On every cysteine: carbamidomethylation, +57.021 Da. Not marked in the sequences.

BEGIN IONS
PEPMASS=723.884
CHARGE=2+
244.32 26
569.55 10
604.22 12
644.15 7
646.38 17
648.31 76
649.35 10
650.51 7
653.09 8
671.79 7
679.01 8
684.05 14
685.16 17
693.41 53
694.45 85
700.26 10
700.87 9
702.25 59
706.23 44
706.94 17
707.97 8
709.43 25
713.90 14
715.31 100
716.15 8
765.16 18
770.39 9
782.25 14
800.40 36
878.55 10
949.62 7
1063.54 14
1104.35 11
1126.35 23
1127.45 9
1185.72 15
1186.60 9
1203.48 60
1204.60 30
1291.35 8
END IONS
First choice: AALQNALDSGYVPK [99%]
PTMs: none
Molecular formula: C64H103N17O21
Explained intensity: 17%
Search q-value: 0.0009
Source protein: Sphingolipid long chain base-responsive protein LSP1 (M408DRAFT_325395, A0A0C3BNX1)
Observed mass: 1445.753 Da
Assignments:
765.16: y7+
878.55: y8+
949.62: y9+
1063.54: y10+
653.09: y12++
1104.35: b11+
1203.48: b12+
1204.60: b12+ isotope

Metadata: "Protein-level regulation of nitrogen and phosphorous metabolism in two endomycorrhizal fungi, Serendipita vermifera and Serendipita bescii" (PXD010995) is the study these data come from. Derived from Serendipita vermifera MAFF 305830. The sample: method: 2D LC-MS/MS, LTQ Orbitrap. Proteolysis was carried out with trypsin. Fragment masses are of low resolution, good to about 0.5 m/z.